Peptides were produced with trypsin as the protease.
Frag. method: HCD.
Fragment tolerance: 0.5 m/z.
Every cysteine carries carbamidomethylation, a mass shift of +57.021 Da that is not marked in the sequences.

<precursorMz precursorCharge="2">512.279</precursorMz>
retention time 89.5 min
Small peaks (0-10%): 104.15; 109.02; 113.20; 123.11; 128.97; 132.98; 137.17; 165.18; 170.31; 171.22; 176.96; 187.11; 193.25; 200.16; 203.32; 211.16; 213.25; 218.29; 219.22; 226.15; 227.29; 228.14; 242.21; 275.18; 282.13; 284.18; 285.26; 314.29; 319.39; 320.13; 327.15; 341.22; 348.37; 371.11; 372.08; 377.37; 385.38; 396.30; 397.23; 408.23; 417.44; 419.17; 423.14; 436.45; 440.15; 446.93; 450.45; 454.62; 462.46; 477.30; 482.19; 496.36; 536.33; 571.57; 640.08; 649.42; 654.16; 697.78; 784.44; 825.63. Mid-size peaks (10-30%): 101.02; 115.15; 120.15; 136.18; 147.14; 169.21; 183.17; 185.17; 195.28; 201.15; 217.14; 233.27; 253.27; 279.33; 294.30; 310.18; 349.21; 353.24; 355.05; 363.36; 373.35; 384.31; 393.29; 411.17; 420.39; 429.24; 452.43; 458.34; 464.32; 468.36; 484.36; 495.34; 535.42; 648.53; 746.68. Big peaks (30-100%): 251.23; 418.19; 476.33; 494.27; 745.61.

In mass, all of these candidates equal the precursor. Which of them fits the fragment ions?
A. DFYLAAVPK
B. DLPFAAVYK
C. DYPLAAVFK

DYPLAAVFK, candidate C. Matched b and y ions: 2 for A, 4 for B and 10 for C.

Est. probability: 99%
Fragment matches: 147.14: y_1+; 294.30: y_2+; 393.29: y_3+; 464.32: y_4+; 535.42: y_5+; 648.53: y_6+; 745.61: y_7+; 279.33: b_2+; 251.23: a_2+; 348.37: a_3+; 120.15: imm F; 136.18: imm Y; 536.33: y_5+ iso1; 649.42: y_6+ iso1; 746.68: y_7+ iso1